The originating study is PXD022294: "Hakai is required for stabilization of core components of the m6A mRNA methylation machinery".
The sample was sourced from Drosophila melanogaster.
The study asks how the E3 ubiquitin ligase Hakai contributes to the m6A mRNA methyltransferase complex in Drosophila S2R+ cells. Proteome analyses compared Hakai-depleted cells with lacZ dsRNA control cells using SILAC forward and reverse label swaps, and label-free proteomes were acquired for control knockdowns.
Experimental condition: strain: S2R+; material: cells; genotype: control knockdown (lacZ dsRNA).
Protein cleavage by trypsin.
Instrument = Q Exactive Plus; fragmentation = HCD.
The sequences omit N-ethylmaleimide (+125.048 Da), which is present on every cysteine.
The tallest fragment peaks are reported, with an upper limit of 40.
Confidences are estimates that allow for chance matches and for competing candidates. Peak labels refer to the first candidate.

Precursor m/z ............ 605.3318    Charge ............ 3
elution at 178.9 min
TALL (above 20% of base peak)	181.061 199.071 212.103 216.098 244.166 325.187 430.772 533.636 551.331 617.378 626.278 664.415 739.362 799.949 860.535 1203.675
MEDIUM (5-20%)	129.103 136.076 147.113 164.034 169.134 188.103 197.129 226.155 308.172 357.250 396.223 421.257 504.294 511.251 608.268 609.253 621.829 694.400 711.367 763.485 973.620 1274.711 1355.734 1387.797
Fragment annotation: {"860.535": "y8", "216.098": "b2", "799.949": "y15^2", "430.772": "y8^2", "244.166": "y2", "212.103": "int(PN)", "626.278": "int(PNLADD)", "617.378": "int(PVLGHI)", "325.187": "int(PNL)", "664.415": "y6", "551.331": "y5", "199.071": "b2-NH3", "533.636": "y15^3", "1203.675": "y11", "1274.711": "y12", "504.294": "int(PVLGH)", "511.251": "int(PNLAD)", "396.223": "int(PNLA)", "188.103": "a2", "169.134": "int(PV-CO)", "973.620": "y9", "197.129": "int(PV)", "763.485": "y7", "308.172": "int(LGH)", "147.113": "y1", "129.103": "y1-H2O", "421.257": "int(LGHI)", "1387.797": "y13", "226.155": "y2-H2O", "357.250": "y3", "694.400": "y13^2"}
ID: SQPNLADDIPVLGHIPK, probability 99%
Mods: none
Elemental formula: C81H132N22O25
Error: +0.1 ppm
Explained intensity: 86%
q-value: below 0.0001
Neutral mass: 1812.974 Da